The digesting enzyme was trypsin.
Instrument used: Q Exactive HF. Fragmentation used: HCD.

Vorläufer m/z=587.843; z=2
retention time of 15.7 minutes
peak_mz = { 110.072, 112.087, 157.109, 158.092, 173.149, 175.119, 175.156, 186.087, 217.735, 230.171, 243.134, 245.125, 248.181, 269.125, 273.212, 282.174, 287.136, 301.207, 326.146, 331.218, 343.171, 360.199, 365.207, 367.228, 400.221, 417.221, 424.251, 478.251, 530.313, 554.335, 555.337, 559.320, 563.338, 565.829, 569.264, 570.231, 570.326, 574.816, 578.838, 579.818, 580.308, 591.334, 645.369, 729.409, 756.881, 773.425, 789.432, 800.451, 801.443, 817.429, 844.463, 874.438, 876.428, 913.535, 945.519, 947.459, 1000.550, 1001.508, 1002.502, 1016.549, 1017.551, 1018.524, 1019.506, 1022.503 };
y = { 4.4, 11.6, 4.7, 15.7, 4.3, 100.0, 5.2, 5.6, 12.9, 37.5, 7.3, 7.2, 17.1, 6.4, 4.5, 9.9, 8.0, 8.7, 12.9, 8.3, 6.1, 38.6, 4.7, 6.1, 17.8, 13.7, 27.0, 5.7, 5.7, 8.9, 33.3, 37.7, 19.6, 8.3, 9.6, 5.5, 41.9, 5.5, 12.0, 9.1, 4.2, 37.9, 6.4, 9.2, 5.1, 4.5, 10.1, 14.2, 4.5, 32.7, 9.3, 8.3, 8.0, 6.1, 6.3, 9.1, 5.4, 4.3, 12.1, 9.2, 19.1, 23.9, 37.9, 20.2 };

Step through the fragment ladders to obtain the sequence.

The precursor has m/z 587.843 and charge 2+, which gives a neutral mass of 1173.671 Da.

y-ion ladder, read starting at the C-terminus, from H2O plus a proton (19.018):
y1 175.119: +156.101 = R
y? 645.369: +470.250 = a gap (residues unknown)
y? 773.425: +128.056 = Q
y? 844.463: +71.038 = A
Last y -> MH+ (whole peptide): 330.22 = T with the terminal +229.16

We read the b series from the N-terminus, starting from a proton (1.007):
b1 331.218: +330.211 = T with the terminal +229.16
b3 530.313: +199.095 = perhaps A + Q (order unknown)
b? 729.409: +199.096 = perhaps A + Q (order unknown)
b? 800.451: +71.042 = A
b? 913.535: +113.084 = L/I
b? 1000.550: +87.015 = S
Gap between the last b ion and the whole peptide (MH+, less water): 156.12 = R

The steps fix [TMT6plex]-TAQ{199.096}ALSR, where a mass stands for residues that they leave open. Mass does not tell L from I, so L stands for either.

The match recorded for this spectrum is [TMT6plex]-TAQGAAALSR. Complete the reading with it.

GAA weighs 199.096, for the gap of 199.096.
Its calculated mass is 1173.667 Da, and the precursor gives 1173.671.

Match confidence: near certain, 99%
Fragment ions: 175.12 (y1 +R); 645.37 (y7); 773.43 (y8 +Q); 844.46 (y9 +A); 331.22 (b1 +[TMT6plex]-T); 530.31 (b3 +AQ); 729.41 (b6 +GAA); 800.45 (b7 +A); 913.54 (b8 +L); 1000.55 (b9 +S); 157.11 (y1-18); 158.09 (y1-17); 245.13 (y2-17); 578.84 (parent-18^2+); 112.09 (imm. R-17); 230.17 (whole tag)